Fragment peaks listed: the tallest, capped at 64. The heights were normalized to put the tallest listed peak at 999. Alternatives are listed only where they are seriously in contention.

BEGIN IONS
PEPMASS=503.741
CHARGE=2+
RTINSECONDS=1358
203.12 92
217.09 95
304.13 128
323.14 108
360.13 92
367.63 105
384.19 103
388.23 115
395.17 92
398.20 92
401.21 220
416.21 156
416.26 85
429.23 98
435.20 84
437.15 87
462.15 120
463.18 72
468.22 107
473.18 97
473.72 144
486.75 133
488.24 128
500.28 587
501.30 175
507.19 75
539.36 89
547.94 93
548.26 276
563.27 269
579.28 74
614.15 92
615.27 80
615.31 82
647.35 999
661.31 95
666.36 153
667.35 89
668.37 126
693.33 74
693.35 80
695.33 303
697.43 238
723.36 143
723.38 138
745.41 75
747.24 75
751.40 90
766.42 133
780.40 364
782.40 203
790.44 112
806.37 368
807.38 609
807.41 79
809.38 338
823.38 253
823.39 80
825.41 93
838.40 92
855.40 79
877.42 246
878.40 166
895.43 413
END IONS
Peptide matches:
#1 AGAC(cam)FVRPE 99%
Modified residues: carbamidomethylation on C4
Formula: C43H67N13O13S
Theoretical neutral mass: 1005.4702 Da
Intensity explained: 23%
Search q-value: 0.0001
Protein match: UDP-3-O-acylglucosamine N-acyltransferase (lpxD, B8GWR3)
Organism: Caulobacter vibrioides
Neutral mass: 1005.467 Da
Cleavage: one end was not made by the enzyme
Order not fixed by the main ion series: G2-C4, R7-E9
Ions assigned:
401.21 y3
500.28 y4
647.35 y5
468.22 y8^2
360.13 b4
507.19 b5
384.19 y3-17
563.27 internal C(cam)FVR

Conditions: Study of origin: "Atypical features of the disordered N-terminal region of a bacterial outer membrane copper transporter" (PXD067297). Origin (species): Caulobacter vibrioides NA1000. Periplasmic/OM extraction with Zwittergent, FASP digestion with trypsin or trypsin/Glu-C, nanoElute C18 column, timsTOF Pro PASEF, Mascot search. Experimental condition: strain: NA1000; medium: PYE. The proteins underwent trypsin digestion. Instrument of acquisition: timsTOF Pro.